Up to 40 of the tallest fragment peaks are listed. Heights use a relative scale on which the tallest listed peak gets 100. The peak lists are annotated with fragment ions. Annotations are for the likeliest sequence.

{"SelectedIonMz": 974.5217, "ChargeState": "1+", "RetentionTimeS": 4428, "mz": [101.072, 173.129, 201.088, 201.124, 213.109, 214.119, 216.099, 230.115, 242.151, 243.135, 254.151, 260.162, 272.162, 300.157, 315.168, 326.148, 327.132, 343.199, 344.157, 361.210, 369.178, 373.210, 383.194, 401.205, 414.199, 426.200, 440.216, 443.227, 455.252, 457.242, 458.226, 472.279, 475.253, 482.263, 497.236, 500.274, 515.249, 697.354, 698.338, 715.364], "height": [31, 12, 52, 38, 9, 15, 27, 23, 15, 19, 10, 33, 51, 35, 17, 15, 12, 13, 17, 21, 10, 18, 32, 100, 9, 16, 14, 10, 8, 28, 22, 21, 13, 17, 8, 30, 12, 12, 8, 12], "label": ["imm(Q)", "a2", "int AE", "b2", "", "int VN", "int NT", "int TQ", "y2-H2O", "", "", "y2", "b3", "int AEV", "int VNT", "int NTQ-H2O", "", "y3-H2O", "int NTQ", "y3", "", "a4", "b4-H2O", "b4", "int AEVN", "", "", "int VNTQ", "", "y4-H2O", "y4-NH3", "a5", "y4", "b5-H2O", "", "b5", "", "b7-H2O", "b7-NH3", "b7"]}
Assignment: SLAEVNTQL, 99%
Molecular formula: C41H71N11O16 | Calculated mass: 973.5080 Da | Precursor error: +6.6 ppm | Share of listed intensity explained: 87% | Bond coverage: 6 of 8 | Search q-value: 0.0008 | Taxon: Homo sapiens | Order not shown by the fragments: S1-L2, Q8-L9

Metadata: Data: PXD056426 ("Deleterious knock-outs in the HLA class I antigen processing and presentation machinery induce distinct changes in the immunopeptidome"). Sample: Homo sapiens. The study examines how knocking out single genes of the HLA class I antigen processing and presentation machinery (B2M, TAP1, TAP2, TAPBP, IRF2, PDIA3, ERAP1, GANAB, SPPL3, CANX, CALR) in isogenic HAP1 cells changes the presented immunopeptidome compared with wild type cells. Three biological replicates per clone were immunoprecipitated for HLA-I peptides and measured by DDA and DIA, alongside shotgun proteomics. HLA-I complexes immunoprecipitated with cross-linked W6/32 antibody from 10^8 cells, C18 desalting, iRT spike-in; Easy-nLC 1200 with 450 mm C18 column, 120 min gradient, Q Exactive HF-X, DDA Top20 and DIA. Conditions of this sample: strain: HAP1; material: cultured cells; extract: HLA class I immunopeptides (W6/32 immunoprecipitation). There was no protease digestion in this experiment. Method used for fragmentation: HCD.